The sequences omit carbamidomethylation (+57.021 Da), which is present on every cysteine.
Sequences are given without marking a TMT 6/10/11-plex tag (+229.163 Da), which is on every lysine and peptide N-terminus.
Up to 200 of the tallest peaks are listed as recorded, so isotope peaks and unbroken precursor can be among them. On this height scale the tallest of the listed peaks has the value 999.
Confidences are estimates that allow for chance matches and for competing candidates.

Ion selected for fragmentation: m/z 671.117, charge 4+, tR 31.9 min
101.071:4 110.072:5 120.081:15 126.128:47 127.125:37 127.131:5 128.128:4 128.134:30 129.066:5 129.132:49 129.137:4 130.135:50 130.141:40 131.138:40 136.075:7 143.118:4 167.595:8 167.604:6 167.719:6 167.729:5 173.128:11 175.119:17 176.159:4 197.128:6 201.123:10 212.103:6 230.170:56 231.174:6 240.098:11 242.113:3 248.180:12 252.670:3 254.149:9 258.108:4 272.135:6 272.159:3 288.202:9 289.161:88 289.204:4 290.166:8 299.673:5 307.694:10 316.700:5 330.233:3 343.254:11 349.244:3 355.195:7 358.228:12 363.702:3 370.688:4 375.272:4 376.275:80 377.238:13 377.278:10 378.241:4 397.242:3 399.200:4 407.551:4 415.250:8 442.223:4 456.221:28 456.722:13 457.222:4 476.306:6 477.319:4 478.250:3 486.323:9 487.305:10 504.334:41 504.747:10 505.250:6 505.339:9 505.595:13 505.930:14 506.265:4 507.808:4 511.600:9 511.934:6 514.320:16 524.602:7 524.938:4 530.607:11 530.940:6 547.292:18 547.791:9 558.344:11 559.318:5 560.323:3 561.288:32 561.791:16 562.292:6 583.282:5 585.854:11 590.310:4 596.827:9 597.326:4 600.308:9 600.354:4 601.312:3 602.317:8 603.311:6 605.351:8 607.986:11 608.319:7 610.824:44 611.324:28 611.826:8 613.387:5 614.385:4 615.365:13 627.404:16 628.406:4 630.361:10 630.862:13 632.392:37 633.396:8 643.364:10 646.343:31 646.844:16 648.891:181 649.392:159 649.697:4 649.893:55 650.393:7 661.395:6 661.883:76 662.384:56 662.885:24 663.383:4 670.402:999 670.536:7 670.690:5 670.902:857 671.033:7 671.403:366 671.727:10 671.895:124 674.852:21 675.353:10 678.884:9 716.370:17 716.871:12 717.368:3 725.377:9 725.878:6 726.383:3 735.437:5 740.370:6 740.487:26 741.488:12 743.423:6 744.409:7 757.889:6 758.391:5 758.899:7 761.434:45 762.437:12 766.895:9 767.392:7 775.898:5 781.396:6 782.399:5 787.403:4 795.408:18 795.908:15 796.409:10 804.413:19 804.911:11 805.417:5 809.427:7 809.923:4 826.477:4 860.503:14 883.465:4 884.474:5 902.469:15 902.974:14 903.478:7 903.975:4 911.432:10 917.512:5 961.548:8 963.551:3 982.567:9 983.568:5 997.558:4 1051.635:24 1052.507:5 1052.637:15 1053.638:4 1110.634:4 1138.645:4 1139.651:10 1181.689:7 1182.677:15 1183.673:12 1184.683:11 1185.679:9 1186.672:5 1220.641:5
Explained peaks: y1 +K 376.28 | y2 +Q 504.33 | y2²⁺ 252.67 | y3 +Q 632.39 | y3²⁺ 316.70 | y4 +E 761.43 | y5 +V 860.50 | y6 +T 961.55 | b4 603.31 | b5 +H 740.37 | b5²⁺ 370.69 | b6²⁺ +G 399.20 | b7 +N 911.43 | b7²⁺ 456.22 | b8²⁺ +P 504.75 | b9²⁺ +L 561.29 | b10 +V 1220.64 | b10²⁺ 610.82 | b11²⁺ +A 646.34 | b12²⁺ +G 674.85 | b13²⁺ +T 725.38 | b14²⁺ +T 775.90 | b15²⁺ +G 804.41 | y2-H2O 486.32 | y2-NH3 487.31 | y3-H2O 614.39 | y3-NH3 615.37 | y4-H2O 743.42 | y4-NH3 744.41 | b13-H2O²⁺ 716.37 | b14-H2O²⁺ 766.90 | b15-H2O²⁺ 795.41 | b17-H2O²⁺ 902.47 | internal TGL-H2O 254.15 | internal TGL 272.16 | Imm-Q 101.07 | Imm-H 110.07 | intact tag 230.17 | reporter 126.13 | reporter 127.13 | reporter 127.13 | reporter 128.13 | reporter 128.13 | reporter 129.13 | reporter 129.14 | reporter 130.14 | reporter 130.14 | reporter 131.14 | intact tag M+1 231.17 | y1 M+1 377.28 | b7²⁺ M+1 456.72 | b7²⁺ M+2 457.22 | b8²⁺ M+1 505.25 | y2 M+1 505.34 | b9²⁺ M+1 561.79 | b9²⁺ M+2 562.29 | b10²⁺ M+1 611.32 | b10²⁺ M+2 611.83 | y3 M+1 633.40 | b11²⁺ M+1 646.84 | b12²⁺ M+1 675.35 | b13-H2O²⁺ M+1 716.87 | b13-H2O²⁺ M+2 717.37 | b13²⁺ M+1 725.88 | b13²⁺ M+2 726.38 | y4 M+1 762.44 | b14-H2O²⁺ M+1 767.39 | b15-H2O²⁺ M+1 795.91 | b15-H2O²⁺ M+2 796.41 | b15²⁺ M+1 804.91 | b15²⁺ M+2 805.42 | b17-H2O²⁺ M+1 902.97 | b17-H2O²⁺ M+2 903.48 | b17-H2O²⁺ M+3 903.98
Peptide matches:
* ACAAHGNPLVAGTTGLTVEQQK, high
Modified residues: only the fixed ones | Chemical formula: C109[13C]8H195N31[15N]2O36S | Calculated mass: 2680.4372 Da | Explained intensity: 24% | Observed mass: 2680.439 Da
Further peaks fit a co-eluting peptide: QGVLIPVDNR, charge 2, m/z 670.40; its peaks: y1 175.12 | y2 289.16 | b2 415.25 | b3 514.32 | y5 600.31 | b4 627.40 | b5 740.49 | y7 826.48 | y9 982.57 | b8 1051.64

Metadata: Organism(s): Oceanidesulfovibrio marinus. Sample details: run type: fraction series; strain: CS1; material: cells. The protein sample was treated with trypsin for digestion. The peptide ions were fragmented by HCD; the mass spectrometer was Q Exactive Plus.